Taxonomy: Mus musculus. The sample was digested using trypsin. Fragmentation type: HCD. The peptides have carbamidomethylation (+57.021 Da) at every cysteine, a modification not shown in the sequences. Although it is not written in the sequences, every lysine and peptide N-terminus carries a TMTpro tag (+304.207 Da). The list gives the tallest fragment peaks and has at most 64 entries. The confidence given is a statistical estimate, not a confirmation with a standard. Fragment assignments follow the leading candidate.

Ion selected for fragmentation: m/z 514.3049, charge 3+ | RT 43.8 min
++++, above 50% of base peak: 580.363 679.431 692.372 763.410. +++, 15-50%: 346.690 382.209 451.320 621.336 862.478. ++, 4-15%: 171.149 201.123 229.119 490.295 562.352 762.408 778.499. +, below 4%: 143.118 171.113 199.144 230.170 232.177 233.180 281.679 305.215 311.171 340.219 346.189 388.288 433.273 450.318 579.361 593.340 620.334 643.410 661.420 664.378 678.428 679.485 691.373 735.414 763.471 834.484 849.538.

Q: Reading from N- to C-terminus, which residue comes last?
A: The residue is lysine (K).

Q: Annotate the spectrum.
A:
451.320: y1+ +K
580.363: y2+ +E
679.431: y3+ +V
340.219: y3++
778.499: y4+ +V
849.538: y5+ +A
433.273: b2+ +GA
490.295: b3+ +G
621.336: b4+ +M
692.372: b5+ +A
763.410: b6+ +A
862.478: b7+ +V
562.352: y2-H2O+
281.679: y2-H2O++
661.420: y3-H2O+
593.340: a4+
664.378: a5+
735.414: a6+
834.484: a7+
143.118: internal-AV-CO
171.113: internal-AV
171.149: internal-VV-CO
199.144: internal-VV
201.123: internal-VE-CO
229.119: internal-VE
305.215: tag ion

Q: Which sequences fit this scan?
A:
- GAGMAAVVEK 0.99

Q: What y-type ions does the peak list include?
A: y1, y2, y3, y4 and y5.

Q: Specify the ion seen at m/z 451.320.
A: m/z 451.320 corresponds to y1+, i.e. the last residue (K), charge 1+.

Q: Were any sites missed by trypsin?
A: Missed cleavages: none.

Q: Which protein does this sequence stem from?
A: Hexokinase-1 (Hk1, P17710), residues 891 to 900.